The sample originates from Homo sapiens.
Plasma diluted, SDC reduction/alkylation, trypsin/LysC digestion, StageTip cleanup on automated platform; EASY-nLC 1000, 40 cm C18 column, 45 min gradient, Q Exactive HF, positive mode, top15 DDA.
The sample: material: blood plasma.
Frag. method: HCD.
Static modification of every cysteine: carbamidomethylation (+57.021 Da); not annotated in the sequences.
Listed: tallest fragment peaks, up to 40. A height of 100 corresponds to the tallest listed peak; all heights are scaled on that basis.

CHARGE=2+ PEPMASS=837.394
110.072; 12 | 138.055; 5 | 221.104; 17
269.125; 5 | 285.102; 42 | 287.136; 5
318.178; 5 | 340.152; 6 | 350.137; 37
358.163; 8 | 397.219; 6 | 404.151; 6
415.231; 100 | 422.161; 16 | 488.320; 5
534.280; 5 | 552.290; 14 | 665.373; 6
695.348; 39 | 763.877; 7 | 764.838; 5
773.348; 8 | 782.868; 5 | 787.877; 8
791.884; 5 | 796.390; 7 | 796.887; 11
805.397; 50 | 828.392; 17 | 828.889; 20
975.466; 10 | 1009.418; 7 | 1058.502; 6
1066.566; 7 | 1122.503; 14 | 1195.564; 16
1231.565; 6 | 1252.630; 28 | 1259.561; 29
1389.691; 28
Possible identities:
1. M[+15.9949]HHGESSQVLHPGNK (prob. 99%)
Mods: oxidation on M1
Explained intensity: 81%
Backbone bonds with an ion: 8 of 14
Interpreted peaks:
mz,ion
415.231,y4
805.397,p-64^2
285.102,b2
695.348,y13^2
1259.561,b11
1389.691,y13
1252.630,y12
828.889,p-17^2
828.392,p-18^2
221.104,b2-64
422.161,b3
1195.564,b11-64
1122.503,b10
552.290,y5
110.072,imm H
358.163,b3-64
1009.418,b9
763.877,y14^2
1066.566,y10
1231.565,a11
404.151,b3-18
397.219,y4-18
1058.502,b10-64
665.373,y6
318.178,y3
269.125,PGN internal